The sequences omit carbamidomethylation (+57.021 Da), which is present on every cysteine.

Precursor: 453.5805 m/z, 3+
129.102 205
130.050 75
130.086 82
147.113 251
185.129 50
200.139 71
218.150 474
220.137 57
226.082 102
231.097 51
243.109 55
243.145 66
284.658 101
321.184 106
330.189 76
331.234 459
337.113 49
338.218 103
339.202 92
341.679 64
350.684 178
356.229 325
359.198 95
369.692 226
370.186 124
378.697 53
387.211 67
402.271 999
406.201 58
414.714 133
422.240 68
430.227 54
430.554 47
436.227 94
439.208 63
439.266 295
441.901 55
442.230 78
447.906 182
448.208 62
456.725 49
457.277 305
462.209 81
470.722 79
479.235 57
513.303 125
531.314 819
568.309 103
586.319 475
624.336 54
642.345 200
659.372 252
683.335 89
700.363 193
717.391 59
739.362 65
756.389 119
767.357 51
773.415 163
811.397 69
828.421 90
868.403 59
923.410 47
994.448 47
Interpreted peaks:
- 147.113: y1 +K
- 218.150: y2 +A
- 331.234: y3 +L
- 402.271: y4 +A
- 531.314: y5 +E
- 659.372: y6 +Q
- 330.189: y6++
- 773.415: y7 +N
- 387.211: y7++
- 243.145: b2 +KN
- 356.229: b3 +L
- 457.277: b4 +T
- 586.319: b5 +E
- 700.363: b6 +N
- 350.684: b6++
- 828.421: b7 +Q
- 414.714: b7++
- 479.235: b8++ +E
- 129.102: y1-H2O
- 130.086: y1-NH3
- 200.139: y2-H2O
- 513.303: y5-H2O
- 642.345: y6-NH3
- 321.184: y6-H2O++
- 756.389: y7-NH3
- 378.697: y7-NH3++
- 338.218: b3-H2O
- 339.202: b3-NH3
- 439.266: b4-H2O
- 220.137: b4-H2O++
- 568.309: b5-H2O
- 284.658: b5-H2O++
- 683.335: b6-NH3
- 341.679: b6-H2O++
- 811.397: b7-NH3
- 406.201: b7-NH3++
- 470.722: b8-NH3++
- 447.906: precursor-NH3+++
- 185.129: int AL
- 231.097: int TE
- 243.109: int NQ
- 442.230: int QEAL
ID: KNLTENQEALAK (prob. 99%)
Mods: none; Formula: C57H99N17O21; Monoisotopic mass: 1357.7201 Da; Precursor error: -0.3 ppm; Matched intensity: 83%; Observed mass: 1357.720 Da; Residues whose order the peaks leave open: K1-N2

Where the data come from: The sample: run type: standard. Peptide fragmentation: HCD. Material: synthetic peptides.